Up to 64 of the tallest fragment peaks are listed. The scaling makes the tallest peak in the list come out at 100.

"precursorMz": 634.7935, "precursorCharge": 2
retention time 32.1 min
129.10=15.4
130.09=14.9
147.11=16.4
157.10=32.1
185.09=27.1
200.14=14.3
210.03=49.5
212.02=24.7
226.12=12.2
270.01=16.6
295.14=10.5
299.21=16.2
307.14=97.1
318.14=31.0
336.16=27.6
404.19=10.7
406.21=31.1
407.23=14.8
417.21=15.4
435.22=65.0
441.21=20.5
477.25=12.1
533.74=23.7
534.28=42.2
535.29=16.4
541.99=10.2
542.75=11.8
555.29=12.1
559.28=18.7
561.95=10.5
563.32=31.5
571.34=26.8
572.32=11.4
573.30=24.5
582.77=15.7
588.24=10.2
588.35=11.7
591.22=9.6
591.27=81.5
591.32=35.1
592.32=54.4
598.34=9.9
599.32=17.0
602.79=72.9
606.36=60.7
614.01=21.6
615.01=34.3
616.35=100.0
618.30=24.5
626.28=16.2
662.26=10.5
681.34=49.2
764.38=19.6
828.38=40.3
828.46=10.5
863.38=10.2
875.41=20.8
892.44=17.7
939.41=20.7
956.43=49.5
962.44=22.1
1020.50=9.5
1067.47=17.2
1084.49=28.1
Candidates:
  SPQQM[Oxidation]FGAVC[Carbamidomethyl]K - 99%
Modified residues: oxidation on M5 and carbamidomethylation on C10; Elemental formula: C53H85N15O17S2; Matched intensity: 48%; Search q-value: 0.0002; Protein match: [Fe] hydrogenase, large subunit HymC (hymC, A0A916NU51); Location: 323-333; Order taken from the database: none
Fragment ions:
129.10=15.4 = y1-H2O
130.09=14.9 = y1-NH3
147.11=16.4 = y1
157.10=32.1 = a2
185.09=27.1 = b2
200.14=14.3 = ?
210.03=49.5 = ?
212.02=24.7 = ?
226.12=12.2 = ?
270.01=16.6 = ?
295.14=10.5 = b3-H2O
299.21=16.2 = ?
307.14=97.1 = y2
318.14=31.0 = ?
336.16=27.6 = ?
404.19=10.7 = ?
406.21=31.1 = y3
407.23=14.8 = ?
417.21=15.4 = ?
435.22=65.0 = ?
441.21=20.5 = b4
477.25=12.1 = y4
533.74=23.7 = ?
534.28=42.2 = y5
535.29=16.4 = ?
541.99=10.2 = ?
542.75=11.8 = y9^2
555.29=12.1 = ?
559.28=18.7 = y10-CH4SO^2
561.95=10.5 = ?
563.32=31.5 = ?
571.34=26.8 = ?
572.32=11.4 = ?
573.30=24.5 = ?
582.77=15.7 = y10-NH3^2
588.24=10.2 = b5
588.35=11.7 = ?
591.22=9.6 = ?
591.27=81.5 = y10^2
591.32=35.1 = ?
592.32=54.4 = ?
598.34=9.9 = ?
599.32=17.0 = ?
602.79=72.9 = parent-CH4SO^2
606.36=60.7 = ?
614.01=21.6 = ?
615.01=34.3 = ?
616.35=100.0 = ?
618.30=24.5 = ?
626.28=16.2 = parent-NH3^2
662.26=10.5 = ?
681.34=49.2 = y6
764.38=19.6 = y7-CH4SO
828.38=40.3 = y7
828.46=10.5 = ?
863.38=10.2 = b8
875.41=20.8 = ?
892.44=17.7 = y8-CH4SO
939.41=20.7 = y8-NH3
956.43=49.5 = y8
962.44=22.1 = b9
1020.50=9.5 = y9-CH4SO
1067.47=17.2 = y9-NH3
1084.49=28.1 = y9

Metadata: The biological material was derived from Dehalococcoides mccartyi CBDB1. Recorded for this sample: strain: CBDB1; material: cells; medium: carbonate-buffered synthetic medium with acetate, hydrogen and 1,2,3-trichlorobenzene. The peptides come from proteins digested with trypsin.